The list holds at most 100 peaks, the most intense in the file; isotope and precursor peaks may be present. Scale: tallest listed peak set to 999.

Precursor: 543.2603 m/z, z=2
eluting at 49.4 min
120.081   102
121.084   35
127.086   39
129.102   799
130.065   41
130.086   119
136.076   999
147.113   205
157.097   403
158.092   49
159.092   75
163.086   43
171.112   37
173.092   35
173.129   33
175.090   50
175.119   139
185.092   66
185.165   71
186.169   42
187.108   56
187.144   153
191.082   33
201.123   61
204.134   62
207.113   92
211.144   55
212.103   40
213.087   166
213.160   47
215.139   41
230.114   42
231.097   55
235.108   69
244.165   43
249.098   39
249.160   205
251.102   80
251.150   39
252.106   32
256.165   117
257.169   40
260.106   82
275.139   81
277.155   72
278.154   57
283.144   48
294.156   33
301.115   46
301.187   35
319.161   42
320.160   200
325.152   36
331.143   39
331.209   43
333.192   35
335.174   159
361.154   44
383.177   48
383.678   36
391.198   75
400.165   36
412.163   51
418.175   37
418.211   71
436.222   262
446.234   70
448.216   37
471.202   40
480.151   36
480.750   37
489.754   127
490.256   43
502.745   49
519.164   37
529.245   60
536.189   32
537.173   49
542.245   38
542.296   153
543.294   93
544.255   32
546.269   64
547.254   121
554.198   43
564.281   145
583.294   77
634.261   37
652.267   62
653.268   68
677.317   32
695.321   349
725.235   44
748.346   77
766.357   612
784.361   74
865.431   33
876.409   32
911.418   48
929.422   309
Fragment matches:
147.113 → y_1
278.154 → y_2
335.174 → y_3
436.222 → y_4
564.281 → y_5
695.321 → y_6
766.357 → y_7
929.422 → y_8
157.097 → b_1
320.160 → b_2
391.198 → b_3
130.086 → y_1-NH3
418.211 → y_4-H2O
546.269 → y_5-H2O
547.254 → y_5-NH3
677.317 → y_6-H2O
748.346 → y_7-H2O
911.418 → y_8-H2O
129.102 → a_1
207.113 → internal YA-CO
212.103 → internal QT-H2O
230.114 → internal QT
235.108 → internal YA
260.106 → internal MQ
331.143 → internal AMQ
361.154 → internal MQT
418.175 → internal MQTG
136.076 → imm. Y
Candidates:
- (carb)-LYAMQTGMK: 99%
Modified residues: carbamylation on the N-terminus; Chemical formula: C46H76N12O14S2; Theoretical neutral mass: 1084.5045 Da; Matched intensity: 57%; Protein's organism: Homo sapiens

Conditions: Sampled organism(s): Homo sapiens. Conditions of this sample: clinical group: histologically normal; time: adult; material: monocytes; extract: basic reversed-phase peptide fractionation; method: basic reversed-phase fractionation, LTQ Orbitrap Elite; fraction: 14. Enzyme used for proteolysis: trypsin. Fragmentation | HCD.